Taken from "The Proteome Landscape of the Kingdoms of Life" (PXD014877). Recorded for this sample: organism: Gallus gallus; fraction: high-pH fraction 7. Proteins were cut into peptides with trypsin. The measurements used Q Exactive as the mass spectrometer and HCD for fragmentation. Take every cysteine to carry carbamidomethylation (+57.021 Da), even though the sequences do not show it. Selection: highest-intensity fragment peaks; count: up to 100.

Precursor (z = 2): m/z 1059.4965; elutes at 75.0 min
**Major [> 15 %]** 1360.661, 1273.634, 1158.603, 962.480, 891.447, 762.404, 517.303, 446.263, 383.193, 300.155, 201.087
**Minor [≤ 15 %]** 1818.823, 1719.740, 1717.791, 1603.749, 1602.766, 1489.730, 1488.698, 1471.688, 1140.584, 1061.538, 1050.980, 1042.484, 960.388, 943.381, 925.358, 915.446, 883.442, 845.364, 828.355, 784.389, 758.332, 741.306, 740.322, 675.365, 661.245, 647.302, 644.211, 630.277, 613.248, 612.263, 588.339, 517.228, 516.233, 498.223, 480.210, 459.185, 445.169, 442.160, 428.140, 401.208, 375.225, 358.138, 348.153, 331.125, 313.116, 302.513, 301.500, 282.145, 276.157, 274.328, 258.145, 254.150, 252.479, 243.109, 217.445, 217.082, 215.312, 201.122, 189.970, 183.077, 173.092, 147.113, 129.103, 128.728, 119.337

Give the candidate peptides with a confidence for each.
EAVTDNQSDPVAESSAAAVEK
Chance of being right: 99%
Close rivals: none close

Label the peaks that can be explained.
129.103: y(1)-H2O
147.113: y(1)
173.092: a(2)
183.077: b(2)-H2O
201.087: b(2)
201.122: internal VT
217.082: internal TD
243.109: internal NQ
258.145: y(2)-H2O
276.157: y(2)
282.145: b(3)-H2O
300.155: b(3)
313.116: internal TDN-H2O
331.125: internal TDN
358.138: internal DNQ
375.225: y(3)
383.193: b(4)-H2O
401.208: b(4)
445.169: internal DNQS
446.263: y(4)
459.185: internal TDNQ
498.223: b(5)-H2O
516.233: b(5)
517.303: y(5)
588.339: y(6)
612.263: b(6)-H2O
613.248: b(6)-NH3
630.277: b(6)
675.365: y(7)
740.322: b(7)-H2O
741.306: b(7)-NH3
758.332: b(7)
762.404: y(8)
845.364: b(8)
891.447: y(9)
943.381: b(9)-NH3
960.388: b(9)
962.480: y(10)
1050.980: precursor-NH3++
1061.538: y(11)
1140.584: y(12)-H2O
1158.603: y(12)
1273.634: y(13)
1360.661: y(14)
1471.688: y(15)-NH3
1488.698: y(15)
1602.766: y(16)
1717.791: y(17)
1818.823: y(18)